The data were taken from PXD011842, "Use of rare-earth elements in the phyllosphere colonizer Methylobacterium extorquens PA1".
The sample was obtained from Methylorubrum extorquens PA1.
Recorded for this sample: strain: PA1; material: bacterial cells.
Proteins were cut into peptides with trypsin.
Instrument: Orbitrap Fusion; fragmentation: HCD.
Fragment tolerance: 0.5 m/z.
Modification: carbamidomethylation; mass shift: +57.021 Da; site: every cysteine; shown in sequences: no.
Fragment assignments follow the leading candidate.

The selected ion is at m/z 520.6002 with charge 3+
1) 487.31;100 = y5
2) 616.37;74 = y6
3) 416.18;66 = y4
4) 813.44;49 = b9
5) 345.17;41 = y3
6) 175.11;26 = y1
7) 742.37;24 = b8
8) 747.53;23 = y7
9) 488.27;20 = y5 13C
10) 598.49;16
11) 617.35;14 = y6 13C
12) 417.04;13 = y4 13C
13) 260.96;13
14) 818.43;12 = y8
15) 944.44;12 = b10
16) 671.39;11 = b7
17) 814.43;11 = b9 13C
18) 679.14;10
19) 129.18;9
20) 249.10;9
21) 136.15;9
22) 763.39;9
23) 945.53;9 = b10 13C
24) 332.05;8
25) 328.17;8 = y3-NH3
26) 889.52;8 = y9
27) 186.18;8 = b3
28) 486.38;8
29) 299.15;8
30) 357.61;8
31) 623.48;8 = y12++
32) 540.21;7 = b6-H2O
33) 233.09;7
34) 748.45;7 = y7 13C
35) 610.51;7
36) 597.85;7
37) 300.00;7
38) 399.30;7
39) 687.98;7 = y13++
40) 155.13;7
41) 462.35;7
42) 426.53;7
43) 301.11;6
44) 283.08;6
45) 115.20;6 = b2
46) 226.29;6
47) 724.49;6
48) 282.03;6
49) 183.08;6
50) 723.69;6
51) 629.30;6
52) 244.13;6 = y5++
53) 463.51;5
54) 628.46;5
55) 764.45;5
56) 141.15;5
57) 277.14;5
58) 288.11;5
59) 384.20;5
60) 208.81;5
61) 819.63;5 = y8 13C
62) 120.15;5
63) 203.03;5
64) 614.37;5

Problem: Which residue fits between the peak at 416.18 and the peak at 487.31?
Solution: The gap amounts to 71.13; the matching residue is alanine (A) at residue mass 71.04.

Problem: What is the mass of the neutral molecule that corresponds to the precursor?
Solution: The value is 1558.779 Da, the product of (m/z − 1.00728) and 3.

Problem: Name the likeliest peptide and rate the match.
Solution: GGAEDKIAAMEAAGIR (0.99)

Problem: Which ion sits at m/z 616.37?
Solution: m/z 616.37: y6, the last 6 residues (EAAGIR), charge 1+.

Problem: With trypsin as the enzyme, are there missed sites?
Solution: 1, on the C-terminal side of K6.

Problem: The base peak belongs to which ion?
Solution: The ion observed at m/z 487.31 is y5. It represents the last 5 residues (AAGIR), charge 1+.

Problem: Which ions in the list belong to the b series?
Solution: b2, b3, b7, b8, b9 and b10.